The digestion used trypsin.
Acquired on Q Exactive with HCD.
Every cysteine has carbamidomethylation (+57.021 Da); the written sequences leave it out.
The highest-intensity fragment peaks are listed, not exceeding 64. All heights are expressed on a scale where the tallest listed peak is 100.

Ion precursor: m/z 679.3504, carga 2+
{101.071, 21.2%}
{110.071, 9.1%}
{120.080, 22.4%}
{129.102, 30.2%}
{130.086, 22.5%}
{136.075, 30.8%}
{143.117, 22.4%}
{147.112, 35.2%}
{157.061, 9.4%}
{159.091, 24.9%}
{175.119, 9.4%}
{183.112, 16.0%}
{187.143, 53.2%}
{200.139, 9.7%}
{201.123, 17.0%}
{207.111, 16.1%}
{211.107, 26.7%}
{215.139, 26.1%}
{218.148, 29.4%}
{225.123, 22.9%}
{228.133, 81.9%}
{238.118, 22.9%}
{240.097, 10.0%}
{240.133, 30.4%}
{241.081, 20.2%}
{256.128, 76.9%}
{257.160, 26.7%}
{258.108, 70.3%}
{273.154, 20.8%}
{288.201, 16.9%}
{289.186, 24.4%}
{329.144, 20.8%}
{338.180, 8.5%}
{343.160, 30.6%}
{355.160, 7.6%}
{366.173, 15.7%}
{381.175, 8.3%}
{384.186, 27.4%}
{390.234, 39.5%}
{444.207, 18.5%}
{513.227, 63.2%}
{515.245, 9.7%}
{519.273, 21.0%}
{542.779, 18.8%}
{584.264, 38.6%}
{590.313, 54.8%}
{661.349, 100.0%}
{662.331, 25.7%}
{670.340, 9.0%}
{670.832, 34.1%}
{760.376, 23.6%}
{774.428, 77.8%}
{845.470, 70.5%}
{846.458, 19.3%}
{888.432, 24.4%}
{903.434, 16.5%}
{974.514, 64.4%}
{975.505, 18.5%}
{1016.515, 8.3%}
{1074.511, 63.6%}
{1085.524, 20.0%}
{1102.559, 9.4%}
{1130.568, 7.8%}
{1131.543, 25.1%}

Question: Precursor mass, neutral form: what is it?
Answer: A neutral mass of 1356.686 Da follows from (m/z − 1.00728) × 2.

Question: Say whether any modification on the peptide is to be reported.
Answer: Yes, formylation on the N-terminus.

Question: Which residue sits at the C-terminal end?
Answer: The residue is lysine (K).

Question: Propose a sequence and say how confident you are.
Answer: [Formyl]-QVQEALAAETAAK, probability 0.90

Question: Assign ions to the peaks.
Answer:
y1 +K	147.112
y2 +A	218.148
y3 +A	289.186
y4 +T	390.234
y5 +E	519.273
y6 +A	590.313
y7 +A	661.349
y8 +L	774.428
y9 +A	845.470
y10 +E	974.514
y11 +Q	1102.559
b1 +[Formyl]-Q	157.061
b2 +V	256.128
b3 +Q	384.186
b4 +E	513.227
b5 +A	584.264
y1-18	129.102
y1-17	130.086
y2-18	200.139
y2-17	201.123
y11-18^2	542.779
b2-18	238.118
b3-18	366.173
a2	228.133
precursor-18^2	670.340
precursor-17^2	670.832
internal-QE-18	240.097
internal-QE	258.108
internal-QEA	329.144
imm. Q	101.071

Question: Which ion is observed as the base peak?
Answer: m/z 661.349 corresponds to y7, i.e. the last 7 residues (AAETAAK), charge 1+.

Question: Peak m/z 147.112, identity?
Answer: For m/z 147.112, the assignment is y1: the last residue (K), charge 1+.

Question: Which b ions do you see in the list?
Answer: b1, b2, b3, b4 and b5.